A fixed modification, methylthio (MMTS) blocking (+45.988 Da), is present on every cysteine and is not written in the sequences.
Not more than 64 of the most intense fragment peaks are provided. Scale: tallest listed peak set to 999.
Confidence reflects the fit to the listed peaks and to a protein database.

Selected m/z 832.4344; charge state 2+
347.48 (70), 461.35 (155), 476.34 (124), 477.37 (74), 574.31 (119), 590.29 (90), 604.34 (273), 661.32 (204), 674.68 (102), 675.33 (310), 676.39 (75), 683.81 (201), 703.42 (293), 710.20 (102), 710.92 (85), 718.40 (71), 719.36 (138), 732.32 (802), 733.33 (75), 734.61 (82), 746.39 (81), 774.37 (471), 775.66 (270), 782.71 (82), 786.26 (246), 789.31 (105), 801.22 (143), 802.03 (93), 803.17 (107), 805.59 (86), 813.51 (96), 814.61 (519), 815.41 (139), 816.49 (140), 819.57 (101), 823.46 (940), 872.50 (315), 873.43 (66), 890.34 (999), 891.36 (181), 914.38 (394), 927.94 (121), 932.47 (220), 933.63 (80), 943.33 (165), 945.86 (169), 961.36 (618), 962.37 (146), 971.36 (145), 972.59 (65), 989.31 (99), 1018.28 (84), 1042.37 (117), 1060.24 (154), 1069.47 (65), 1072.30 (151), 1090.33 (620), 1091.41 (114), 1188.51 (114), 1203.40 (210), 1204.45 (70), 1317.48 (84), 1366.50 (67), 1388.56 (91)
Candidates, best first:
- ILAYLEAGTGAQEATR: 99%
Precursor mass error: -2.1 ppm; Share of listed intensity explained: 68%; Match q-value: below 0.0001; Source protein: THAP-type domain-containing protein (BEMITA_LOCUS8958, A0A9P0AD89); Protein positions: 425-440; Neutral mass: 1662.854 Da; Order not shown by the fragments: G8-T9, T15-R16
Ions assigned:
ion	m/z
y9	890.34
p-H2O++	823.46
y7	732.32
y11	1090.33
y10	961.36
b7	774.37
b9-H2O	914.38
y6	675.33
b6	703.42
y5	604.34
b9	932.47
y12	1203.40
y13++	683.81
y9 isotope	891.36
y10-H2O	943.33
b4	461.35
y10 isotope	962.37
b10-H2O	971.36
y14++	719.36
y4	476.34
b5	574.31
b11-H2O	1042.37
b12	1188.51
y11 isotope	1091.41
b10	989.31
b8-H2O	813.51
b14	1388.56
b13	1317.48
a7	746.39
b9 isotope	933.63
y6 isotope	676.39
y7 isotope	733.33
y12 isotope	1204.45
y13	1366.50

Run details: The sample was taken from Bemisia tabaci. Protease: trypsin. The instrument was LTQ Orbitrap Velos. Fragment masses are of low resolution, good to about 0.5 m/z.